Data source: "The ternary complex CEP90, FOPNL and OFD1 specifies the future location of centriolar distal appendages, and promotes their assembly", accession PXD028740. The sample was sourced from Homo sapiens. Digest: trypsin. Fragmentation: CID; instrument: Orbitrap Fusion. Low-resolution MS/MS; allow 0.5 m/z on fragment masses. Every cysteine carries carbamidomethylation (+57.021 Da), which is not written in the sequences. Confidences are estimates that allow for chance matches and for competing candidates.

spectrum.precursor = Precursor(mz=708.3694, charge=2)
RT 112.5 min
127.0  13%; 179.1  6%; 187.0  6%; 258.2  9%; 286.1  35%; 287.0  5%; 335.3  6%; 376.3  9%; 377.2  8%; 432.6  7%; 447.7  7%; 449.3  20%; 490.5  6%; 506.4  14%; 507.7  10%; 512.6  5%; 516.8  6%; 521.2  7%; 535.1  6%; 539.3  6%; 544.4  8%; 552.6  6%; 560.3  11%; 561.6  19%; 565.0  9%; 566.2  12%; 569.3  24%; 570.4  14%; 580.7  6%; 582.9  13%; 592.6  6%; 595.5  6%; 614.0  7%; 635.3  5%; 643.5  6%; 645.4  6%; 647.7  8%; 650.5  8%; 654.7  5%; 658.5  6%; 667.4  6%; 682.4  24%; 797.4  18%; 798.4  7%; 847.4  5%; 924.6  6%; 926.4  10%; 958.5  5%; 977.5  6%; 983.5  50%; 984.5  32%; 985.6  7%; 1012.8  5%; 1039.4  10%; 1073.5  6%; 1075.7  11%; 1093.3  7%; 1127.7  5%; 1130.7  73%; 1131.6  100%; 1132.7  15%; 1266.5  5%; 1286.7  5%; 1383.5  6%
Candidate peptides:
1. VWFGEDLPLSPR - almost certain
Modified residues: none
Molecular formula: C67H98N16O18
Mass error: -0.2 ppm
Explained intensity: 37%
Protein match: GAS2-like protein 3 (GAS2L3, Q86XJ1)
Residues: 7-18
Observed mass: 1414.724 Da
Specificity: one end was not made by the enzyme
Identified fragments: 258.2 (a2) | 286.1 (b2) | 566.2 (y10(2+)) | 569.3 (y5) | 682.4 (y6) | 797.4 (y7) | 798.4 (y7 13C) | 847.4 (b7) | 926.4 (y8 or b8-H2O) | 983.5 (y9) | 984.5 (y9 13C) | 1130.7 (y10)